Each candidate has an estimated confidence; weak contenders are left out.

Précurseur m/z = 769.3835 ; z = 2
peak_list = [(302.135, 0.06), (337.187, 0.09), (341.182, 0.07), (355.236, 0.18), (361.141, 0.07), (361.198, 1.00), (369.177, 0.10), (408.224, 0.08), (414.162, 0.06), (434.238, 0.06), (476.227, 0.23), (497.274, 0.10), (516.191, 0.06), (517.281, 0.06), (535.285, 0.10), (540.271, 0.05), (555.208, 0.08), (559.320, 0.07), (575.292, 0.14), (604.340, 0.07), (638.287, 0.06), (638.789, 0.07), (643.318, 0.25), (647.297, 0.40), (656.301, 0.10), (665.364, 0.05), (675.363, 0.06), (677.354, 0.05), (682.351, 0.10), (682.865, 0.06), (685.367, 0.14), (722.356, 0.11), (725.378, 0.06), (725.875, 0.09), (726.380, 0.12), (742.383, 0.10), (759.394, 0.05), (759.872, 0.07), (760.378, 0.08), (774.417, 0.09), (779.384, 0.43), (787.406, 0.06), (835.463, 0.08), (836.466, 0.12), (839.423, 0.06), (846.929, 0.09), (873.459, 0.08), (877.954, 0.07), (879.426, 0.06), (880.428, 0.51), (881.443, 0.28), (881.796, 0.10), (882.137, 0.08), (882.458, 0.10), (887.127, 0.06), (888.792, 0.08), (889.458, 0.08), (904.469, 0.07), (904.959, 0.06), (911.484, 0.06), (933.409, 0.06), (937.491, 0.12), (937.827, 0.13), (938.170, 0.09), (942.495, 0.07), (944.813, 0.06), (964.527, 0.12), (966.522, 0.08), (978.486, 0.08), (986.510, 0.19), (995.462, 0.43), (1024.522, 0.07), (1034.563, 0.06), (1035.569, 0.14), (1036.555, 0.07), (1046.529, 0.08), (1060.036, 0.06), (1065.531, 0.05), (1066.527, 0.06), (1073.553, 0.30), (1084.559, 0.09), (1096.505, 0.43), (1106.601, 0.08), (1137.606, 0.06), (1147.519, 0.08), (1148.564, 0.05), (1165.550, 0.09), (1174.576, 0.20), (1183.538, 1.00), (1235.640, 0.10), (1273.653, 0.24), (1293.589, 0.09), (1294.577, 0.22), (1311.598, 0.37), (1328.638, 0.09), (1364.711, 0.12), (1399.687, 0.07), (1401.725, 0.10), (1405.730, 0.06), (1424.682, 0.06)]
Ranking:
* ILQSTDTGFVDWR | confident
Mods: none
Chemical formula: C69H104N18O22
Mass error: -3.1 ppm
Matched intensity: 44%
Cleavages seen: 11 of 12
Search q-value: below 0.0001
Precursor neutral mass: 1536.752 Da
Order taken from the database: W12-R13
Labelled peaks: b3 355.24 | y2 361.20 | y3 476.23 | y4 575.29 | y11-H2O^2 647.30 | y11^2 656.30 | y5 722.36 | b7 759.39 | prec-H2O^2 760.38 | y6 779.38 | y7 880.43 | y8 995.46 | y9 1096.51 | y10 1183.54 | y11-H2O 1293.59 | y11-NH3 1294.58 | y11 1311.60 | y12 1424.68

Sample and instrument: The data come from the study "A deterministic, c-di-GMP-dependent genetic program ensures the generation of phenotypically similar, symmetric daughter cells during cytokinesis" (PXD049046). Organism(s): Myxococcus xanthus. Sample conditions: material: cells; treatment: biotin 100 µM and cephalexin 35 µg/ml; time: 4 h; medium: 1% CTT liquid medium; extract: streptavidin enrichment of biotinylated proteins, on-bead tryptic digest. Digested with trypsin. Acquired on Orbitrap Exploris 480 with HCD.